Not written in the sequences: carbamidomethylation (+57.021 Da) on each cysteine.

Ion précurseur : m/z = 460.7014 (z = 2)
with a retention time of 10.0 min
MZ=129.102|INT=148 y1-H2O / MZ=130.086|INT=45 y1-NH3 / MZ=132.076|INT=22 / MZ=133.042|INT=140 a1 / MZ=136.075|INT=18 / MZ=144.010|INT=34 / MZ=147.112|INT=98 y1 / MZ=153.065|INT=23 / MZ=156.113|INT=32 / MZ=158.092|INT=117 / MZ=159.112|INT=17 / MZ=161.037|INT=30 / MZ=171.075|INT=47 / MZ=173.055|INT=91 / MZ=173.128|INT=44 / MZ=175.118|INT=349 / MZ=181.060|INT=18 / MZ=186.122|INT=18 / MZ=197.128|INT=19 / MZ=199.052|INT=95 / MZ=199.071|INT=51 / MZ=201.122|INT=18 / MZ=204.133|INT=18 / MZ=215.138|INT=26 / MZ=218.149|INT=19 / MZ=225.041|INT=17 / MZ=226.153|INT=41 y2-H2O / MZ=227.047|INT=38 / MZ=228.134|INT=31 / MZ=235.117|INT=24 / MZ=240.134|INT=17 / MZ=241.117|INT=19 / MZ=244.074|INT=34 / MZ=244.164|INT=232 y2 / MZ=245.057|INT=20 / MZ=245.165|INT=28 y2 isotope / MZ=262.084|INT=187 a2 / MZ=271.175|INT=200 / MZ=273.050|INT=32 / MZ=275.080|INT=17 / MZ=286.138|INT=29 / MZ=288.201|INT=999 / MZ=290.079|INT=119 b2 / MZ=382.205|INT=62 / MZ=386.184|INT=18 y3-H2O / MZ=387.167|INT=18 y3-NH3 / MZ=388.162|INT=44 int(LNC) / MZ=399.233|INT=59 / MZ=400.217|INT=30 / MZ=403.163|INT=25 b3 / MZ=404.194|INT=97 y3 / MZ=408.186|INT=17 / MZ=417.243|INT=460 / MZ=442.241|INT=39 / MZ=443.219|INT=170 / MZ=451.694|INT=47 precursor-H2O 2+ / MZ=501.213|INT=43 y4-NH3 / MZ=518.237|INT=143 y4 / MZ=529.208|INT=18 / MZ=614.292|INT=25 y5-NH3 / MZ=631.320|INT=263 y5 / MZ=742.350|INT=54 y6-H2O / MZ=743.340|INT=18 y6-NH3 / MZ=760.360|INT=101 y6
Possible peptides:
  CELNCPK, probability 99%
PTMs: only the fixed ones | Formula: C36H61N11O13S2 | Explained intensity: 36% | From protein: von Willebrand factor (VWF, P04275) | Location: 648-654 | Organism: Homo sapiens | Order taken from the database: none

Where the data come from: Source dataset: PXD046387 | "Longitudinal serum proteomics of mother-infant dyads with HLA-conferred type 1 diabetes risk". Origin (species): Homo sapiens. Conditions of this sample: material: cord blood serum; clinical group: HLA-conferred type 1 diabetes risk; time: birth. For digestion, trypsin was used. Precursors were fragmented using HCD; instrument: Q Exactive HF.